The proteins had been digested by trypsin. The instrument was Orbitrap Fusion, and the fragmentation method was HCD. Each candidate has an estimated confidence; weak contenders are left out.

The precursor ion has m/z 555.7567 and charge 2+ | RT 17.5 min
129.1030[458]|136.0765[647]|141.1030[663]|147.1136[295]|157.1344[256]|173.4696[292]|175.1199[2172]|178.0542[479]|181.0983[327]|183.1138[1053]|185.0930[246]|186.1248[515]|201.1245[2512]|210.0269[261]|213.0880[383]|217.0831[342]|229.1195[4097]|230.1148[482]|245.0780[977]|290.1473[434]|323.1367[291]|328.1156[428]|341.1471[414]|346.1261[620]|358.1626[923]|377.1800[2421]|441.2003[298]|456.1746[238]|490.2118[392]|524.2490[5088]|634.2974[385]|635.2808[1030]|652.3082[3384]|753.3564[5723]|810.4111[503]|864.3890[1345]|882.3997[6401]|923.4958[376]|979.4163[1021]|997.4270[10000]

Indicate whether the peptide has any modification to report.
No reportable modification.

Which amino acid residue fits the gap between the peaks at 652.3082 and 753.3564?
Difference 101.0482, in line with threonine (T) (residue mass 101.0477).

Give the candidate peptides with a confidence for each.
- IDETQFSDR, probability 99%

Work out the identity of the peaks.
y1 (175.1199), a2 (201.1245), internal-DE-28 (217.0831), b2 (229.1195), internal-TQ (230.1148), internal-DE (245.0780), y2 (290.1473), internal-DET-18 (328.1156), internal-DET (346.1261), b3 (358.1626), y3 (377.1800), b4-18 (441.2003), y8-18^2 (490.2118), y4 (524.2490), y5-18 (634.2974), y5-17 (635.2808), y5 (652.3082), y6 (753.3564), y7-18 (864.3890), y7 (882.3997), y8-18 (979.4163), y8 (997.4270)

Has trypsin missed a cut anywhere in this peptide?
The peptide contains none.